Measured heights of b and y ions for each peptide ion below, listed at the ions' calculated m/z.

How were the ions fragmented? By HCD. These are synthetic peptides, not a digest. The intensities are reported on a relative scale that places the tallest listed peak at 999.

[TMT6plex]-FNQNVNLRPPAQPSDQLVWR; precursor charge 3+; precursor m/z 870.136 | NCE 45
[1393.722]=190 <y12>
[1296.670]=100 <y11>
[1199.617]=100 <y10>
[1128.580]=40 <y9>
[1059.578]=130 <b7>
[1018.529]=30 <b16++>
[1000.521]=300 <y8>
[954.500]=270 <b15++>
[946.494]=280 <b6>
[903.468]=50 <y7>
[896.986]=30 <b14++>
[832.451]=230 <b5>
[816.436]=70 <y6>
[804.944]=120 <b12++>
[740.915]=60 <b11++>
[733.383]=669 <b4>
[705.396]=180 <b10++>
[701.409]=619 <y5>
[697.365]=50 <y12++>
[656.870]=30 <b9++>
[619.340]=470 <b3>
[608.343]=70 <b8++>
[573.351]=90 <y4>
[491.282]=380 <b2>
[460.267]=110 <y3>
[377.239]=470 <b1>
[361.198]=250 <y2>
[175.119]=999 <y1>

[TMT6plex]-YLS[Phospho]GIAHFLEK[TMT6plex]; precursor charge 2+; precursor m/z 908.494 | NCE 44
[973.567]=130 <y6>
[902.530]=220 <y5>
[765.471]=320 <y4>
[618.402]=390 <y3>
[506.318]=380 <b2>
[505.318]=400 <y2>
[393.234]=999 <b1>
[376.276]=719 <y1>

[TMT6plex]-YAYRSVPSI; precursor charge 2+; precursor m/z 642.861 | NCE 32
[969.536]=90 <b6>
[892.489]=130 <y8>
[870.467]=20 <b5>
[821.452]=40 <y7>
[783.435]=10 <b4>
[658.388]=20 <y6>
[627.334]=70 <b3>
[577.314]=290 <b8++>
[533.798]=150 <b7++>
[485.271]=410 <b6++>
[464.271]=110 <b2>
[435.737]=260 <b5++>
[415.255]=40 <y4>
[393.234]=200 <b1>
[392.221]=270 <b4++>
[316.187]=999 <y3>
[219.134]=140 <y2>
[132.102]=20 <y1>

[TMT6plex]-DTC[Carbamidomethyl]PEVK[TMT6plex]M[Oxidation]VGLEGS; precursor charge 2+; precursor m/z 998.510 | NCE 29
[1651.823]=57 <y13>
[1390.745]=193 <y11>
[1288.697]=79 <b7>
[1164.650]=79 <y9>
[1065.581]=125 <y8>
[945.989]=431 <b13++>
[931.439]=352 <b6>
[917.478]=999 <b12++>
[852.957]=465 <b11++>
[832.371]=386 <b5>
[796.415]=363 <b10++>
[767.904]=568 <b9++>
[718.370]=397 <b8++>
[695.876]=34 <y11++>
[644.852]=647 <b7++>
[606.275]=670 <b3>
[561.288]=45 <y6>
[446.245]=250 <b2>
[345.197]=704 <b1>

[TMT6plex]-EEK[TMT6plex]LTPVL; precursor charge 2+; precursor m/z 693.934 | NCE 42
[1059.645]=50 <b5>
[1028.655]=30 <y7>
[958.597]=110 <b4>
[899.613]=20 <y6>
[845.513]=200 <b3>
[628.387]=130 <b7++>
[578.853]=130 <b6++>
[530.326]=999 <b5++>
[488.255]=430 <b2>
[479.802]=739 <b4++>
[429.271]=40 <y4>
[359.213]=370 <b1>
[328.223]=190 <y3>
[231.170]=240 <y2>
[132.102]=20 <y1>

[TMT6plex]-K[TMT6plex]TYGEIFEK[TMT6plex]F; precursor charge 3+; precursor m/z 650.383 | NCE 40
[1426.798]=40 <b8>
[1362.714]=50 <y9>
[1297.756]=50 <b7>
[1261.667]=30 <y8>
[1150.687]=70 <b6>
[1098.603]=70 <y7>
[1041.582]=20 <y6>
[1037.603]=230 <b5>
[912.539]=130 <y5>
[908.561]=50 <b4>
[799.455]=350 <y4>
[713.903]=150 <b8++>
[688.476]=40 <b2>
[652.387]=290 <y3>
[649.381]=130 <b7++>
[587.428]=120 <b1>
[575.847]=270 <b6++>
[523.344]=370 <y2>
[519.305]=999 <b5++>
[454.784]=150 <b4++>
[426.273]=120 <b3++>
[344.742]=150 <b2++>
[294.218]=90 <b1++>
[166.086]=20 <y1>

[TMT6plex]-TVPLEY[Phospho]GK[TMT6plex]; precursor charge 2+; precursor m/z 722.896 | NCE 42
[1114.575]=30 <y7>
[1015.506]=330 <y6>
[1012.495]=10 <b6>
[918.453]=60 <y5>
[805.369]=50 <y4>
[769.466]=70 <b5>
[676.327]=160 <y3>
[640.423]=60 <b4>
[527.339]=20 <b3>
[508.257]=30 <y6++>
[459.730]=20 <y5++>
[433.297]=190 <y2>
[430.286]=509 <b2>
[376.276]=120 <y1>
[331.218]=999 <b1>